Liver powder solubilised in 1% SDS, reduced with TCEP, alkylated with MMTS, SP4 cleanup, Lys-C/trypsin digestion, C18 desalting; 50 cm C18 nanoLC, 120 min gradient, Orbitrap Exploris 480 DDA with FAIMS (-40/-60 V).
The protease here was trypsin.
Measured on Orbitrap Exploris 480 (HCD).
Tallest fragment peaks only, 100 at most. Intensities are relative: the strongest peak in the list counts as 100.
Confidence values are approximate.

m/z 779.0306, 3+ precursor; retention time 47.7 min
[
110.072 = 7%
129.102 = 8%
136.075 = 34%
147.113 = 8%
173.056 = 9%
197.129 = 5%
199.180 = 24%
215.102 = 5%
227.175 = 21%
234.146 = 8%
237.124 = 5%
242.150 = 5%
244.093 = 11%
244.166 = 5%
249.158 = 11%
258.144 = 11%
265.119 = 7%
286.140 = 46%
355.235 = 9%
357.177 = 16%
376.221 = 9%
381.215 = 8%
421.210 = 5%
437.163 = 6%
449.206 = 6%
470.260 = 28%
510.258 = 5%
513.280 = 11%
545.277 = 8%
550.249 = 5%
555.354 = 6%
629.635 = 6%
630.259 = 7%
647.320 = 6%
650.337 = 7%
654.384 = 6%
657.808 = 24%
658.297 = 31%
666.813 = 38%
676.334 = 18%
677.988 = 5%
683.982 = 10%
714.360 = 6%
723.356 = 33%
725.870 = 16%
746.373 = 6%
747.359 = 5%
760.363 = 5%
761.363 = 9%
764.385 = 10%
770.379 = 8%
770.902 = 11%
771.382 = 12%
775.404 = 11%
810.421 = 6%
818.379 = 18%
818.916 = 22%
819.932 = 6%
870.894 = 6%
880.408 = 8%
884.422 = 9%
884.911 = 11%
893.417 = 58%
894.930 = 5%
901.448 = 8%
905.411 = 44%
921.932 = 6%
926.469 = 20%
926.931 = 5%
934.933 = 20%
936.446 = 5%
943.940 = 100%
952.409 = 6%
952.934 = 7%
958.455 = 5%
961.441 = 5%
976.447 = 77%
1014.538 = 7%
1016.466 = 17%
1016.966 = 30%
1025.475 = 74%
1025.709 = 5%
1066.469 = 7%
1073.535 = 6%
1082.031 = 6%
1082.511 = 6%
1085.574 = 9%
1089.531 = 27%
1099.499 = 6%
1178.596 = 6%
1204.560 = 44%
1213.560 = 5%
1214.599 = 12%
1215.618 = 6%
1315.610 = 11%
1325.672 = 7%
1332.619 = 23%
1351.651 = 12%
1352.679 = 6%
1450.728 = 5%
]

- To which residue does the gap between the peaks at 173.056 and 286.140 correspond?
  The two peaks differ by 113.084; this matches leucine or isoleucine (L/I), residue mass 113.084.

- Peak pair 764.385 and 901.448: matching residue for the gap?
  It works out to 137.063, which fits histidine (H) (residue mass 137.059).

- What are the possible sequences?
  GDIYTC[+45.9877]SVVHEALHNHHTQK (99%)

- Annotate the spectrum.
  y1 (147.113), y3 (376.221), y4 (513.280), y5 (650.337), y6 (764.385), y7 (901.448), y8 (1014.538), y9 (1085.574), y10 (1214.599), y11 (1351.651), y11++ (676.334), y12 (1450.728), y12++ (725.870), y13++ (775.404), y14++ (818.916), y15++ (893.417), y16++ (943.940), y17++ (1025.475), y17+++ (683.982), y18++ (1082.031), b2 (173.056), b3 (286.140), b4 (449.206), b5 (550.249), y1-H2O (129.102), y6-H2O (746.373), y6-NH3 (747.359), y7-NH3 (884.422), y14-NH3++ (810.421), y15-NH3++ (884.911), y16-H2O++ (934.933), y17-H2O++ (1016.466), y17-NH3++ (1016.966), a3 (258.144), a4 (421.210), internal YT-CO (237.124), internal YT (265.119), Imm-H (110.072), Imm-Y (136.075)
Apparently also in the isolation window: ILQDIASGNHEFSK, 2+, precursor 779.90. Ions: b2 (227.175), y2 (234.146), b3 (355.235), y3 (381.215), b4 (470.260), y4 (510.258), y5 (647.320), b6 (654.384), y6 (761.363), y7 (818.379), y8 (905.411), y9 (976.447), y10 (1089.531), y11 (1204.560), y12 (1332.619)